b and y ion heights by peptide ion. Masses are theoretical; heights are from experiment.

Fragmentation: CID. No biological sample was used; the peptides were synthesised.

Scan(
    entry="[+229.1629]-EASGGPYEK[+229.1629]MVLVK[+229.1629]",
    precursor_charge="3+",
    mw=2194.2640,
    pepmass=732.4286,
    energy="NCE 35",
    data={359.213: (9, "b1"), 376.276: (19, "y1"), 430.250: (6, "b2"), 475.344: (14, "y2"), 517.282: (5, "b3"), 574.303: (4, "b4"), 588.428: (54, "y3"), 631.325: (7, "b5"), 652.922: (6, "y7++"), 687.497: (14, "y4"), 689.374: (25, "b9++"), 754.895: (20, "b10++"), 782.980: (4, "y9++"), 804.429: (24, "b11++"), 811.491: (5, "y10++"), 818.537: (11, "y5"), 840.002: (12, "y11++"), 860.971: (34, "b12++"), 883.518: (17, "y12++"), 891.441: (4, "b7"), 910.505: (30, "b13++"), 919.036: (31, "y13++"), 1020.484: (100, "b8"), 1175.795: (2, "y6")}
)

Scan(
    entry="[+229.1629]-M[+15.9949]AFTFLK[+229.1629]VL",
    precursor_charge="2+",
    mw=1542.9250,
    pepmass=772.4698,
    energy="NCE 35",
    data={377.206: (8, "b1"), 448.243: (6, "b2"), 588.428: (14, "y3"), 595.311: (8, "b3"), 657.388: (60, "b7++"), 696.359: (7, "b4"), 701.512: (10, "y4"), 706.922: (100, "b8++"), 843.427: (6, "b5"), 848.581: (14, "y5"), 949.628: (18, "y6"), 956.511: (7, "b6"), 1096.697: (16, "y7"), 1167.734: (17, "y8")}
)

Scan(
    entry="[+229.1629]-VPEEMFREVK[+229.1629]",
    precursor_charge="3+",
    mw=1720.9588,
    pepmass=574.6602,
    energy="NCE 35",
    data={329.239: (20, "b1"), 376.276: (15, "y1"), 454.282: (2, "y5++"), 475.344: (12, "y2"), 519.802: (40, "y6++"), 555.334: (20, "b3"), 559.797: (13, "b7++"), 584.323: (25, "y7++"), 604.387: (12, "y3"), 624.318: (5, "b8++"), 648.845: (2, "y8++"), 673.852: (2, "b9++"), 684.377: (18, "b4"), 697.371: (100, "y9++"), 815.417: (8, "b5"), 962.485: (2, "b6")}
)

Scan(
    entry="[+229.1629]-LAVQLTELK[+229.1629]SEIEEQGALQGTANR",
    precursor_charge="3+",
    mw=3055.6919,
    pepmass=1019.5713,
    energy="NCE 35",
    data={343.254: (20, "b1"), 360.199: (3, "y3"), 414.291: (24, "b2"), 415.728: (5, "y8++"), 461.247: (3, "y4"), 513.360: (26, "b3"), 518.268: (18, "y5"), 641.418: (24, "b4"), 646.327: (15, "y6"), 727.971: (41, "b9++"), 754.502: (20, "b5"), 759.411: (19, "y7"), 771.487: (14, "b10++"), 830.448: (11, "y8"), 836.008: (100, "b11++"), 855.550: (14, "b6"), 887.469: (34, "y9"), 892.550: (53, "b12++"), 957.072: (93, "b13++"), 980.518: (28, "y16++"), 984.593: (27, "b7"), 1021.593: (5, "b14++"), 1037.061: (43, "y17++"), 1085.622: (55, "b15++"), 1097.677: (14, "b8"), 1101.582: (8, "y18++"), 1114.133: (19, "b16++"), 1144.571: (42, "y11"), 1149.651: (50, "b17++"), 1152.106: (34, "y19++"), 1206.193: (14, "b18++"), 1208.648: (28, "y20++"), 1270.223: (19, "b19++"), 1272.677: (38, "y21++"), 1273.613: (47, "y12"), 1298.734: (11, "b20++"), 1322.211: (19, "y22++"), 1349.257: (12, "b21++"), 1357.730: (92, "y23++"), 1384.776: (3, "b22++"), 1386.697: (32, "y13"), 1441.797: (49, "b23++"), 1454.935: (7, "b9"), 1515.740: (14, "y14"), 1541.967: (1, "b10"), 1602.772: (28, "y15"), 1671.009: (1, "b11"), 1784.093: (3, "b12"), 1960.030: (1, "y16")}
)

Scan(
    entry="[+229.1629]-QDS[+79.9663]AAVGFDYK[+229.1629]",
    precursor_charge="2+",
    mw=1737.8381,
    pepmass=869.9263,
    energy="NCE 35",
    data={358.229: (11, "b1"), 376.276: (26, "y1"), 429.732: (24, "y5++"), 473.256: (41, "b2"), 514.784: (1, "y7++"), 539.339: (100, "y2"), 640.254: (10, "b3"), 654.366: (10, "y3"), 691.316: (2, "y10++"), 711.291: (4, "b4"), 782.328: (24, "b5"), 801.434: (21, "y4"), 858.456: (33, "y5"), 881.397: (21, "b6"), 938.418: (7, "b7"), 957.524: (21, "y6"), 1028.561: (16, "y7"), 1085.487: (6, "b8"), 1099.599: (41, "y8"), 1200.514: (40, "b9"), 1266.597: (15, "y9"), 1363.577: (8, "b10"), 1381.624: (4, "y10")}
)

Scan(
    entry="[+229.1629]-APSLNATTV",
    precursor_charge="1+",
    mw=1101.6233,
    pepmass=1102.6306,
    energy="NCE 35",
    data={398.260: (2, "b2"), 485.292: (16, "b3"), 505.262: (1, "y5"), 598.376: (31, "b4"), 618.346: (1, "y6"), 712.419: (79, "b5"), 783.456: (86, "b6"), 802.430: (91, "y8"), 884.504: (100, "b7"), 985.552: (80, "b8")}
)

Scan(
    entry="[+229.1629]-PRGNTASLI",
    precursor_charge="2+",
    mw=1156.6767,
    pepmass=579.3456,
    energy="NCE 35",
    data={245.186: (4, "y2"), 327.698: (4, "b4++"), 378.222: (8, "b5++"), 413.740: (15, "b6++"), 457.256: (92, "b7++"), 483.324: (2, "b2"), 513.798: (100, "b8++"), 540.346: (1, "b3"), 654.388: (2, "b4"), 755.436: (3, "b5"), 826.473: (10, "b6"), 913.505: (24, "b7"), 1026.589: (6, "b8")}
)

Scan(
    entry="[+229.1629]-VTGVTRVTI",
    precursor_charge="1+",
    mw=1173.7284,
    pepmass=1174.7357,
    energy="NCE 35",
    data={329.239: (3, "b1"), 430.286: (14, "b2"), 487.308: (30, "b3"), 488.319: (6, "y4"), 586.376: (56, "b4"), 589.367: (8, "y5"), 687.424: (32, "b5"), 688.435: (4, "y6"), 745.457: (21, "y7"), 843.525: (100, "b6"), 846.504: (16, "y8"), 942.593: (32, "b7"), 1043.641: (68, "b8")}
)

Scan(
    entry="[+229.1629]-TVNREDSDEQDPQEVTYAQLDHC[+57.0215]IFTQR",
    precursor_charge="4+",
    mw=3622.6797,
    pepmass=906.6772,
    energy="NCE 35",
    data={303.178: (1, "y2"), 350.719: (2, "b4++"), 404.225: (3, "y3"), 412.708: (1, "y6++"), 415.240: (2, "b5++"), 430.286: (1, "b2"), 463.563: (2, "y11+++"), 472.754: (29, "b6++"), 481.237: (11, "y7++"), 516.270: (2, "b7++"), 538.751: (3, "y8++"), 544.329: (2, "b3"), 551.294: (10, "y4"), 573.783: (42, "b8++"), 595.293: (3, "y9++"), 638.304: (6, "b9++"), 659.322: (2, "y10++"), 664.378: (13, "y5"), 694.841: (3, "y11++"), 700.430: (2, "b4"), 702.334: (10, "b10++"), 741.016: (2, "y18+++"), 759.847: (100, "b11++"), 776.372: (6, "y12++"), 783.702: (2, "y19+++"), 808.373: (6, "b12++"), 824.408: (19, "y6"), 826.717: (8, "y20+++"), 826.896: (3, "y13++"), 829.473: (2, "b5"), 865.059: (1, "y21+++"), 872.403: (15, "b13++"), 876.430: (11, "y14++"), 894.070: (2, "y22+++"), 932.412: (2, "y23+++"), 934.100: (5, "b22+++"), 936.924: (26, "b14++"), 940.952: (2, "y15++"), 944.500: (5, "b6"), 961.467: (15, "y7"), 975.426: (3, "y24+++"), 986.458: (16, "b15++"), 987.444: (16, "b23+++"), 1004.981: (2, "y16++"), 1025.138: (11, "b24+++"), 1027.460: (11, "y25+++"), 1031.532: (3, "b7"), 1036.982: (10, "b16++"), 1053.507: (90, "y17++"), 1065.474: (3, "y26+++"), 1074.161: (11, "b25+++"), 1076.494: (22, "y8"), 1098.497: (4, "y27+++"), 1107.844: (6, "b26+++"), 1111.021: (7, "y18++"), 1118.514: (7, "b17++"), 1146.559: (6, "b8"), 1150.530: (3, "b27+++"), 1154.032: (11, "b18++"), 1175.050: (4, "y19++"), 1189.578: (12, "y9"), 1218.062: (11, "b19++"), 1239.571: (16, "y20++"), 1274.604: (4, "b20++"), 1275.601: (3, "b9"), 1297.085: (2, "y21++"), 1317.637: (9, "y10"), 1332.117: (22, "b21++"), 1340.601: (14, "y22++"), 1388.674: (8, "y11"), 1403.660: (1, "b10"), 1518.687: (10, "b11"), 1551.737: (5, "y12"), 1652.785: (3, "y13")}
)

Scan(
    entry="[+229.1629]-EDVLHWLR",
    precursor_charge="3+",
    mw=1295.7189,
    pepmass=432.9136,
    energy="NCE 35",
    data={175.119: (4, "y1"), 288.203: (8, "y2"), 306.174: (63, "y4++"), 359.213: (1, "b1"), 362.716: (8, "y5++"), 412.229: (49, "b5++"), 469.764: (2, "y7++"), 474.240: (100, "b2"), 505.269: (6, "b6++"), 561.811: (4, "b7++"), 573.308: (34, "b3"), 611.341: (35, "y4"), 686.392: (44, "b4"), 724.425: (2, "y5"), 823.494: (1, "y6")}
)

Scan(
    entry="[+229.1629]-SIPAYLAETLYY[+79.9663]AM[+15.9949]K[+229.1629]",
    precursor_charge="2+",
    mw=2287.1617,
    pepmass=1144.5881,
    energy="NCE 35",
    data={317.202: (1, "b1"), 376.276: (13, "y1"), 430.286: (57, "b2"), 523.311: (7, "y2"), 594.348: (7, "y3"), 598.376: (19, "b4"), 707.830: (3, "y9++"), 761.440: (33, "b5"), 764.372: (1, "y10++"), 837.378: (16, "y4"), 845.904: (7, "y11++"), 874.524: (52, "b6"), 881.422: (2, "y12++"), 929.949: (8, "y13++"), 945.561: (34, "b7"), 986.491: (8, "y14++"), 1000.441: (36, "y5"), 1074.603: (45, "b8"), 1113.525: (100, "y6"), 1175.651: (19, "b9"), 1214.573: (35, "y7"), 1288.735: (18, "b10"), 1343.616: (11, "y8"), 1414.653: (40, "y9"), 1451.798: (13, "b11"), 1527.737: (7, "y10"), 1690.800: (9, "y11"), 1694.828: (6, "b12"), 1761.837: (9, "y12"), 1765.865: (4, "b13"), 1858.890: (61, "y13"), 1912.901: (4, "b14"), 1971.974: (2, "y14")}
)